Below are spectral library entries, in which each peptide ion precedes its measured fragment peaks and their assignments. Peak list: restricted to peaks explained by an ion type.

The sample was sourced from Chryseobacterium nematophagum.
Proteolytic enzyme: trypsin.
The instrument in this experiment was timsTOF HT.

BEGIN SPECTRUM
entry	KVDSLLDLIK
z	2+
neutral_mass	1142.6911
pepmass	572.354
(260.198,0.033) (y2+)
(373.284,0.029) (y3+)
(415.223,0.022) (internal VDSL)
(543.315,0.034) (b5+)
(601.393,0.083) (y5+)
(714.480,0.065) (y6+)
(771.427,0.225) (b7+)
(867.487,0.021) (b8-NH3+)
(884.510,0.129) (b8+)
(997.596,0.069) (b9+)
(1015.602,0.306) (y9+)
(1143.703,1.000) (precursor+)
END SPECTRUM
Confidence in the match: high

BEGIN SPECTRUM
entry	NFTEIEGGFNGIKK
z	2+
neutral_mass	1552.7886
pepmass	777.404
(275.209,0.024) (y2+)
(344.182,0.022) (internal TEI)
(345.160,0.028) (b3-H2O+)
(363.166,0.064) (b3+)
(474.198,0.095) (b4-H2O+)
(492.214,0.086) (b4+)
(559.357,0.054) (y5+)
(716.329,0.035) (b6-H2O+)
(763.454,0.048) (y7+)
(803.437,0.026) (y8-NH3+)
(820.468,0.213) (y8+)
(931.498,0.033) (y9-H2O+)
(932.481,0.024) (y9-NH3+)
(949.510,0.406) (y9+)
(1062.594,0.102) (y10+)
(1173.621,0.023) (y11-H2O+)
(1191.640,0.155) (y11+)
(1292.686,0.412) (y12+)
(1439.754,0.088) (y13+)
(1553.799,1.000) (precursor+)
END SPECTRUM
Confidence in the match: high

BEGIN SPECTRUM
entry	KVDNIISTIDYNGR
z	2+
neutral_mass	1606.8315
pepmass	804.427
(440.214,0.014) (b4-NH3+)
(509.248,0.020) (y4+)
(542.332,0.014) (a5+)
(553.299,0.024) (b5-NH3+)
(570.328,0.041) (b5+)
(624.275,0.011) (y5+)
(683.412,0.030) (b6+)
(737.348,0.013) (y6+)
(838.403,0.015) (y7+)
(925.437,0.060) (y8+)
(1038.523,0.064) (y9+)
(1265.651,0.010) (y11+)
(1380.659,0.028) (y12+)
(1607.843,1.000) (precursor+)
END SPECTRUM
Confidence in the match: high

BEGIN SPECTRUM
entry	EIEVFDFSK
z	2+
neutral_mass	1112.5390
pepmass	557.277
(263.104,0.064) (internal FD)
(342.204,0.023) (internal IEV)
(354.168,0.081) (b3-H2O+)
(372.177,0.032) (b3+)
(381.217,0.085) (y3+)
(478.236,0.037) (y4-H2O+)
(479.210,0.030) (y4-NH3+)
(491.213,0.124) (internal EVFD)
(496.242,0.369) (y4+)
(625.299,0.042) (y5-H2O+)
(643.310,1.000) (y5+)
(724.370,0.049) (y6-H2O+)
(742.375,0.612) (y6+)
(853.410,0.111) (y7-H2O+)
(871.423,0.676) (y7+)
(984.515,0.037) (y8+)
END SPECTRUM
Confidence in the match: high